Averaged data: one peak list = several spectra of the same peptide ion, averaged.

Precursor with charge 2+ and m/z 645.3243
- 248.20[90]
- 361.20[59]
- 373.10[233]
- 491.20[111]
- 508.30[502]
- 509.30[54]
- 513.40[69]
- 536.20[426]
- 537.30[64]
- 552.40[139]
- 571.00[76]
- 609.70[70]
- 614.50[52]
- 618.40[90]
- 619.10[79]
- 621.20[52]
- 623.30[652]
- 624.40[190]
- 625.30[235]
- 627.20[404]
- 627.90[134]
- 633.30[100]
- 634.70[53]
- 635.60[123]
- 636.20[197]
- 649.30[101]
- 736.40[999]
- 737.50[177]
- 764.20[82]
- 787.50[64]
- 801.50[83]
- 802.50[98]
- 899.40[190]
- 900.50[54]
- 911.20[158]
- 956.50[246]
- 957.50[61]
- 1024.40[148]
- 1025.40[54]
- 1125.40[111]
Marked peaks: 248.20: y2, 361.20: y3, 373.10: b4-18, 491.20: y4-17, 508.30: y4, 509.30: y4+i, 536.20: b5-18, 537.30: b5-18+i, 552.40: y9^2, 623.30: y5, 624.40: y5+i, 636.20: precursor-18^2, 649.30: b6-18, 736.40: y6, 737.50: y6+i, 899.40: y7, 900.50: y7+i, 956.50: y8, 957.50: y8+i, 1024.40: b9-18, 1025.40: b9-18+i
Candidates, best first:
- EGFGYLDFLTK (confident, 99%)
Modified residues: none | Formula: C62H88N12O18 | Matched intensity: 69% | Protein's organism: Schizosaccharomyces pombe

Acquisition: Derived from Schizosaccharomyces pombe. MS2 fragmentation method: CID. The fragment scans are low resolution (about ±0.5 m/z).